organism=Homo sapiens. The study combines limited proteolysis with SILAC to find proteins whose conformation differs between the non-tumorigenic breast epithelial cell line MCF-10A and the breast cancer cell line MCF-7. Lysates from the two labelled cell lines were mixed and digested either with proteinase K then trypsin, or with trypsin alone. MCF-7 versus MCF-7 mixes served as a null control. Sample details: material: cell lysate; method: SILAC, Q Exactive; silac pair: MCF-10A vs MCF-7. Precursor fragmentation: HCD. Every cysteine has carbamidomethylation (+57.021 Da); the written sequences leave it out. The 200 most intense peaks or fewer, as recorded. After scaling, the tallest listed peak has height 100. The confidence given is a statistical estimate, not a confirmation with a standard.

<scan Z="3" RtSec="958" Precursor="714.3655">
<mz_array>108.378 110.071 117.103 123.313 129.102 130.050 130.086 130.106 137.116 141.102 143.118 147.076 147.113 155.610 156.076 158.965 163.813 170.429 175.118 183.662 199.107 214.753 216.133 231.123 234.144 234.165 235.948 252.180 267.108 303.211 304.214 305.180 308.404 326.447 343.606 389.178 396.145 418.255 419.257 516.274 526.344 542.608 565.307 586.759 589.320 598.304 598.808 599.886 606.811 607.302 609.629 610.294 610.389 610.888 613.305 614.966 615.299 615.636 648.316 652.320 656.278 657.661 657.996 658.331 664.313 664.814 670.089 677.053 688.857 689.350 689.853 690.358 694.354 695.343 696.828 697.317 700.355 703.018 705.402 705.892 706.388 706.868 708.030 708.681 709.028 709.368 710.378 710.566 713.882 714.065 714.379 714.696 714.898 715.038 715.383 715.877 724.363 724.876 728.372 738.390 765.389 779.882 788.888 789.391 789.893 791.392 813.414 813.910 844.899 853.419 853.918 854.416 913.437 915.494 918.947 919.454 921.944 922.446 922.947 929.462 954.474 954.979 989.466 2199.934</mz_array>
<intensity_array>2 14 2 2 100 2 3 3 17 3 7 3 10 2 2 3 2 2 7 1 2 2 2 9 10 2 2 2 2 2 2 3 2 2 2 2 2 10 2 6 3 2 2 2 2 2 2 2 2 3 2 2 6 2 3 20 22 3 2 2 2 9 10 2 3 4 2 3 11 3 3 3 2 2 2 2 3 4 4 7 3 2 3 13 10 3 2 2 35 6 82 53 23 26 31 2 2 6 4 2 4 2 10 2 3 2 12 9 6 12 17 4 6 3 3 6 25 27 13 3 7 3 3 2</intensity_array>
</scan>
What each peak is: 147.113 (y1+); 234.144 (y2+); 305.180 (y3+); 516.274 (y5+); 929.462 (y9+); 688.857 (y13++); 724.363 (y14++); 788.888 (y15++); 853.419 (y16++); 921.944 (y17++); 614.966 (y17+++); 657.661 (y18+++); 565.307 (b5+); 694.354 (b6+); 765.389 (b7+); 919.454 (b9+); 606.811 (b11++); 813.414 (b15++); 918.947 (b17++); 954.474 (b18++); 129.102 (y1-H2O+); 130.086 (y1-NH3+); 216.133 (y2-H2O+); 613.305 (y6-NH3+); 779.882 (y15-H2O++); 844.899 (y16-NH3++); 913.437 (y17-NH3++); 141.102 (b3-H2O++); 418.255 (b4-H2O+); 598.304 (b11-NH3++); 989.466 (b19-NH3++); 143.118 (a2+); 708.681 (precursor-NH3+++); 110.071 (immonium H); 130.106 (y1-H2O+ 13C); 419.257 (b4-H2O+ 13C); 598.808 (b11-NH3++ 13C); 615.299 (y17+++ 13C); 615.636 (y17+++ 13C2); 657.996 (y18+++ 13C); 658.331 (y18+++ 13C2); 789.391 (y15++ 13C); 789.893 (y15++ 13C2); 813.910 (b15++ 13C); 853.918 (y16++ 13C); 854.416 (y16++ 13C2); 922.446 (y17++ 13C); 922.947 (y17++ 13C2); 954.979 (b18++ 13C)
First choice: GIKHEEAPGHRPTTNPNASK
Probability: 0.99
Modifications: none; Molecular formula: C90H145N31O30; Precursor mass error: -1.3 ppm; Explained intensity: 50%; Taxon: Homo sapiens; Precursor neutral mass: 2140.075 Da